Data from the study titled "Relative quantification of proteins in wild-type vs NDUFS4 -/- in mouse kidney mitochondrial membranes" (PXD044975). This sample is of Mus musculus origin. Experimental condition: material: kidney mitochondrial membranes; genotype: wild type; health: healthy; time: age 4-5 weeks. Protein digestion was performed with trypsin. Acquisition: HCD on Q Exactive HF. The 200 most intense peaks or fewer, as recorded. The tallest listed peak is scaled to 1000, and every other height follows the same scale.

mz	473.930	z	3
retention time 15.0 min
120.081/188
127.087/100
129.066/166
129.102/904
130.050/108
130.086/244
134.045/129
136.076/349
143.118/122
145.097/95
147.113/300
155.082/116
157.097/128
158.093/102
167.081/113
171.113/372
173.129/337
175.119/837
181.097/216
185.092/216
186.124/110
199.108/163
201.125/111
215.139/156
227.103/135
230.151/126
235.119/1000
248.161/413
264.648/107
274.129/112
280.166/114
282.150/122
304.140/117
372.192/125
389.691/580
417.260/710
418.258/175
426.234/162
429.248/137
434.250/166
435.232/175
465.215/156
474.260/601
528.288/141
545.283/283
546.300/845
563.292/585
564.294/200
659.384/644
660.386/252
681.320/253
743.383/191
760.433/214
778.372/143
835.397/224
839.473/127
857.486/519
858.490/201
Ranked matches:
* HPSIQPTLEGGKR | almost certain
Modifications: none; Formula: C61H102N20O19; Calculated monoisotopic mass: 1418.7630 Da; Bonds covered: 8 of 12; Protein's organism: Mus musculus; Specificity: one end was not made by the enzyme; Order not fixed by the main ion series: H1-P2, S3-I4, G10-K12
Assignments: b2 at 235.12, y5 at 546.30, y1 at 175.12, y4 at 417.26, y6 at 659.38, b5 at 563.29, y8 at 857.49, internal PT-CO at 171.11, internal SI-CO at 173.13, b5-H2O at 545.28, y6 M+1 at 660.39, internal PT-H2O at 181.10, internal PS at 185.09, y7 at 760.43, y8 M+1 at 858.49, b5 M+1 at 564.29, b7-H2O at 743.38, b4 at 435.23, internal PT at 199.11, internal PSIQ at 426.23, internal TL at 215.14, y5-H2O at 528.29, y8 2+ at 429.25, internal PS-CO at 157.10, y8-H2O at 839.47, b7-H2O 2+ at 372.19, b5 2+ at 282.15, b3-H2O at 304.14, internal PS-H2O at 167.08, internal SI at 201.13, internal GK at 186.12, y5-H2O 2+ at 264.65, y1-NH3 at 158.09